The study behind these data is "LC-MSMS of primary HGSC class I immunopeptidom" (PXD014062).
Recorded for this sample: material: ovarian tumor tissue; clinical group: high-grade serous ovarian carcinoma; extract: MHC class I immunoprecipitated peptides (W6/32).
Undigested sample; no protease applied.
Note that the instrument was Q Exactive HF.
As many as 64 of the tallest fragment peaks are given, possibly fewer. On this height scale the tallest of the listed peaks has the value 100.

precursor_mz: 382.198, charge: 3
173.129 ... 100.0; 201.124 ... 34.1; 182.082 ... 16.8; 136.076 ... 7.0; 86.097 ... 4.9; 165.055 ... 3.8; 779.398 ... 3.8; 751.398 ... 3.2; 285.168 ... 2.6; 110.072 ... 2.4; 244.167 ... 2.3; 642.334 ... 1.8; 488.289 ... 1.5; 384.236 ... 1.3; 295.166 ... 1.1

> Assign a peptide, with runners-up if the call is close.
  RQVSNGHIAY: 90%

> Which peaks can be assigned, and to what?
y(1) +Y at 182.082, b(2) +RQ at 285.168, b(3) +V at 384.236, b(6) +SNG at 642.334, b(7) +H at 779.398, a(7) at 751.398, immonium L/I at 86.097, immonium H at 110.072, immonium Y at 136.076

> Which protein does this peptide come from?
Nck-associated protein 1 (NCKAP1, Q9Y2A7), residues 798 to 807.

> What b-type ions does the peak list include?
b2, b3, b6 and b7.

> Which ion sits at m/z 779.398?
m/z 779.398 is due to b(7), that is, the first 7 residues (RQVSNGH), charge 1+.

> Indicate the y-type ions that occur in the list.
y1.